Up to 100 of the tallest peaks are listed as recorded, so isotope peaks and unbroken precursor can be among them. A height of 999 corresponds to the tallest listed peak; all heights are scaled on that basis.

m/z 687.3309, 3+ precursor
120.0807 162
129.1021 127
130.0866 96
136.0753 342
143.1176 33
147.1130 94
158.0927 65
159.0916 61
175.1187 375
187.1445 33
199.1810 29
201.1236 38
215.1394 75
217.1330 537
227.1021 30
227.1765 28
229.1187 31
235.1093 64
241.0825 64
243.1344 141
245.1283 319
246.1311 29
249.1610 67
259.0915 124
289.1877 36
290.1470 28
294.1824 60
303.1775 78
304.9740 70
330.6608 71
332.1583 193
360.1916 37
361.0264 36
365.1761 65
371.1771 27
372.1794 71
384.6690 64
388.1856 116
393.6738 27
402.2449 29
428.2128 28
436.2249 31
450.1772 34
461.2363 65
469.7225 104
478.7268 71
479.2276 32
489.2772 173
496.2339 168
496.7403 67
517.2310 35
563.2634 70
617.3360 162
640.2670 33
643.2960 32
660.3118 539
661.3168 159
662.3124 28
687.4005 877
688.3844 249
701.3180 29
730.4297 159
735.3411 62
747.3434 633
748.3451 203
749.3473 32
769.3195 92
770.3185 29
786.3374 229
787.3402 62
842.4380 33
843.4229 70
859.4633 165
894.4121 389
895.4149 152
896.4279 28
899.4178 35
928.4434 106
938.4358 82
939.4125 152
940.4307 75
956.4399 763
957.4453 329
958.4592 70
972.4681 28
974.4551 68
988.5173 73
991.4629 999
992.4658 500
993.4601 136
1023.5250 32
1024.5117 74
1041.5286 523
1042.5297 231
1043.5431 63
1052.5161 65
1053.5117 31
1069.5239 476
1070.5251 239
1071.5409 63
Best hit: QGDREAELGLPFSPLC[Carbamidomethyl]DR
P(correct): 0.99
Mods: carbamidomethylation on C16
Calculated mass: 2058.9793 Da
Bond coverage: 11 of 17
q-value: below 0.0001
From protein: Dual specificity calcium/calmodulin-dependent 3',5'-cyclic nucleotide phosphodiesterase 1C (Pde1c, Q64338)
Observed mass: 2058.971 Da
Order not shown by the fragments: Q1-E7
Peak labels:
imm F 120.0807
a2 158.0927
y1 175.1187
EL-28 internal 215.1394
PF-28 internal 217.1330
FS internal 235.1093
EL internal 243.1344
PF internal 245.1283
PF internal 13C 246.1311
y2 290.1470
y5^2 330.6608
PFS internal 332.1583
y6-18^2 365.1761
PLC[Carbamidomethyl] internal 371.1771
b7-18^2 384.6690
b7^2 393.6738
y3 450.1772
b9-18^2 469.7225
b9^2 478.7268
b9^2 13C 479.2276
y8^2 496.2339
y8^2 13C 496.7403
y4 563.2634
b6-17 640.2670
y5-17 643.2960
y5 660.3118
y5 13C 661.3168
y6 747.3434
y6 13C 748.3451
y6 13C2 749.3473
b7-17 769.3195
b7-17 13C 770.3185
b7 786.3374
b7 13C 787.3402
y7 894.4121
y7 13C 895.4149
b8 899.4178
a9 928.4434
b9-18 938.4358
b9-17 939.4125
b9 956.4399
b9 13C 957.4453
y8 991.4629
y8 13C 992.4658
a10 1041.5286
a10 13C 1042.5297
b10 1069.5239
b10 13C 1070.5251

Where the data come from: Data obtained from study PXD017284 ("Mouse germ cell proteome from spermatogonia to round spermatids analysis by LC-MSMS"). Sample origin: Mus musculus. Protein digestion was performed with trypsin. For these measurements the instrument was Q Exactive HF and fragmentation was done by HCD.